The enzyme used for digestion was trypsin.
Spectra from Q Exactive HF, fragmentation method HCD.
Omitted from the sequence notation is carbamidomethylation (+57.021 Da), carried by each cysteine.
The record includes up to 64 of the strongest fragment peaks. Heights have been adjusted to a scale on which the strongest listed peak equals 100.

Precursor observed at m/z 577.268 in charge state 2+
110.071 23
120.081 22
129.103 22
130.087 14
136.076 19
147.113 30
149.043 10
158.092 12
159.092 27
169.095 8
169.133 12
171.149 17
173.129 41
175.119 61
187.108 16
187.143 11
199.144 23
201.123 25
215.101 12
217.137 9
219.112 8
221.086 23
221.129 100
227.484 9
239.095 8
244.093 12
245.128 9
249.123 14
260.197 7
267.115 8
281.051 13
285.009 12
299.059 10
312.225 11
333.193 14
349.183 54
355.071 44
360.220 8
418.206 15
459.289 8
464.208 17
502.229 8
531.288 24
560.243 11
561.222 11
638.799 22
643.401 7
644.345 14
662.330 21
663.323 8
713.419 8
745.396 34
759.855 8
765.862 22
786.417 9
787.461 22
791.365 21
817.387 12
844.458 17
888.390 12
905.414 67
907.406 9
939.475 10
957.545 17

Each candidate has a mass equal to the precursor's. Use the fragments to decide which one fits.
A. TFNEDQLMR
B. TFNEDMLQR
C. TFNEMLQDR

Best fit: C
The matched b and y ions number 5 for A, 5 for B and 7 for C.

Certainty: 99%
Peaks accounted for: 120.081 -> F immonium, 158.092 -> y1-NH3, 175.119 -> y1, 221.129 -> a2, 249.123 -> b2, 418.206 -> y3, 531.288 -> y4, 662.330 -> y5, 791.365 -> y6, 888.390 -> y7-NH3, 905.414 -> y7